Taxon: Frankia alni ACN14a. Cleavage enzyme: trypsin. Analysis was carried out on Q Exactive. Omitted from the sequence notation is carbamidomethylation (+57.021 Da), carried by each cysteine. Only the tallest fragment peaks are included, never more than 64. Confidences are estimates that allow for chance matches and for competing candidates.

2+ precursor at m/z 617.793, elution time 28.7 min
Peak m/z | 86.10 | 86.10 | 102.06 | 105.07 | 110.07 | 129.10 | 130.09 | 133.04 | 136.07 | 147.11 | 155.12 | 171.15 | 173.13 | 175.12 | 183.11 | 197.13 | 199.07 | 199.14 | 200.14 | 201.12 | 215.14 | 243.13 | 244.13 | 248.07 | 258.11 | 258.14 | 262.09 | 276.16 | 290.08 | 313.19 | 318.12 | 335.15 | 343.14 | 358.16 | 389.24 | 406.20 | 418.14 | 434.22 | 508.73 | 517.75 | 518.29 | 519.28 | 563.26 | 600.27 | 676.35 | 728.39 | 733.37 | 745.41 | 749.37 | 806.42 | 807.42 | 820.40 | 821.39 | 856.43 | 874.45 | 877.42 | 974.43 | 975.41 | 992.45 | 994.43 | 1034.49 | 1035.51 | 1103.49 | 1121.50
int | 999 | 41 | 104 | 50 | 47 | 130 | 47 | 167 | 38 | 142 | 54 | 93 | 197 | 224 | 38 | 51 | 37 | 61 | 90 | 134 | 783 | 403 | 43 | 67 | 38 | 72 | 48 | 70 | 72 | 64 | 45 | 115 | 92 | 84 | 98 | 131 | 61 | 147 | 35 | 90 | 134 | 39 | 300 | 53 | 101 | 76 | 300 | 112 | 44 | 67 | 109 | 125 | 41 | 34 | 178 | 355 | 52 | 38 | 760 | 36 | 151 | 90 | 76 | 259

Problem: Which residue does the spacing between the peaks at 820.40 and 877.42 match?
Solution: The interval measures 57.02 and matches glycine (G), residue mass 57.02.

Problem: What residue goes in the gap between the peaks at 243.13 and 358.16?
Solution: Taking the difference yields 115.03, in agreement with aspartate (D), residue mass 115.03.

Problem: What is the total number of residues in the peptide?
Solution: Number of residues: 11.

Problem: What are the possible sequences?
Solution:
- LEDGSGIEVCR - 99%

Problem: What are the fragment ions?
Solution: y1 at 175.12, y2 at 335.15, y3 at 434.22, y4 at 563.26, y5 at 676.35, y6 at 733.37, y7 at 820.40, y8 at 877.42, y9 at 992.45, b2 at 243.13, b3 at 358.16, y9-H2O at 974.43, y10-H2O at 1103.49, a2 at 215.14, imm(L/I) at 86.10, imm(E) at 102.06, imm(C(cam)) at 133.04

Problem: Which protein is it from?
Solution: Two-component system response regulator (FRAAL2290, Q0RNE9), residues 29 to 39.

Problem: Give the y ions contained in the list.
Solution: y1, y2, y3, y4, y5, y6, y7, y8 and y9.

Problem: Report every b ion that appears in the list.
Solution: b2 and b3.

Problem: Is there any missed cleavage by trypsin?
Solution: No missed sites.